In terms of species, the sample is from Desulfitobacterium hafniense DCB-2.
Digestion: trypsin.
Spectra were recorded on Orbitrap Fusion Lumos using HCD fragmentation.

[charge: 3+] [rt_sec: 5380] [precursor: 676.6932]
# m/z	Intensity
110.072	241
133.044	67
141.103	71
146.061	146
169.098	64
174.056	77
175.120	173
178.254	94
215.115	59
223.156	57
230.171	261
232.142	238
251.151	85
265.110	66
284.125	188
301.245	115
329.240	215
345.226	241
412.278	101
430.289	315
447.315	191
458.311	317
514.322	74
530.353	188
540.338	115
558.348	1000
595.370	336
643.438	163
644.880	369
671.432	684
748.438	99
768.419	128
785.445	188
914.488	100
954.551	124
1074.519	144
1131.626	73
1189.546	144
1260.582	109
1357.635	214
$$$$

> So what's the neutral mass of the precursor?
Neutral mass: 2027.058 Da; formula: (m/z − 1.00728) × 3.

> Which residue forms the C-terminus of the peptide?
Arginine (R).

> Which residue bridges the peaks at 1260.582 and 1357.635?
Taking the difference yields 97.053, in agreement with proline (P), residue mass 97.053.

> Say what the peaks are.
175.120  y1 +R
232.142  y2 +G
345.226  y3 +I
458.311  y4 +L
595.370  y5 +H
785.445  y6 +W(kyn)
914.488  y7 +E
1074.519  y8 +C(cam)
1189.546  y9 +D
1260.582  y10 +A
1357.635  y11 +P
329.240  b1 +(tmt)-V
430.289  b2 +T
558.348  b3 +Q
671.432  b4 +L
954.551  b7 +PAD
215.115  y2-NH3
768.419  y6-NH3
412.278  b2-H2O
540.338  b3-H2O
301.245  a1
530.353  a3
643.438  a4
141.103  int PA-CO
169.098  int PA
223.156  int HL-CO
251.151  int HL
284.125  int PAD
110.072  imm(H)
133.044  imm(C(cam))
230.171  tag ion

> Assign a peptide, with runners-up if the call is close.
(tmt)-VTQLPADC(cam)EW(kyn)HLIGR
Certainty: 90%

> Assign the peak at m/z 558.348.
m/z 558.348 corresponds to b3, i.e. the first 3 residues (VTQ), charge 1+.

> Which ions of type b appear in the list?
b1, b2, b3, b4 and b7.